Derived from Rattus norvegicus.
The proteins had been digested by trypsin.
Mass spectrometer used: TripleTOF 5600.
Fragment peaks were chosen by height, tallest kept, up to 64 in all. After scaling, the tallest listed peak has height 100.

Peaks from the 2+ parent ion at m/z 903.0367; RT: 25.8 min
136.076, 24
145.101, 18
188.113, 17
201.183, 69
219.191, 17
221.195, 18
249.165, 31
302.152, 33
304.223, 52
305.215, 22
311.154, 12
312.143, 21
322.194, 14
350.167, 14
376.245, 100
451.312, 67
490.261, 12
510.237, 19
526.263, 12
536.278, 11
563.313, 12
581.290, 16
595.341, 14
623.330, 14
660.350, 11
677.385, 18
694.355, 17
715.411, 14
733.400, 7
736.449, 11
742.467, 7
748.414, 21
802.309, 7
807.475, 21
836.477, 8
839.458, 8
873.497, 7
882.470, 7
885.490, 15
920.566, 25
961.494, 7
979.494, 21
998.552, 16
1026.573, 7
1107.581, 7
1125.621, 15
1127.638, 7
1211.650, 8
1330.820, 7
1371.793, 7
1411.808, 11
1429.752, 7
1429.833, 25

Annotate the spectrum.
y1 (451.312), y4 (736.449), y5 (807.475), y6 (920.566), y11 (1429.833), y11++ (715.411), b1 (376.245), b4 (677.385), b5 (748.414), b6 (885.490), b7 (998.552), y11-H2O (1411.808), int PGFAHL (623.330)

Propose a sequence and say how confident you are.
(+304.21)-APGFAHLAGLDK(+304.21) (0.99)

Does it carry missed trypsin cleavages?
It has none.

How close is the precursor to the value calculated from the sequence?
Theory gives m/z 903.0301; the error is then +7.3 ppm.

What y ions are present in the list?
y1, y4, y5, y6 and y11.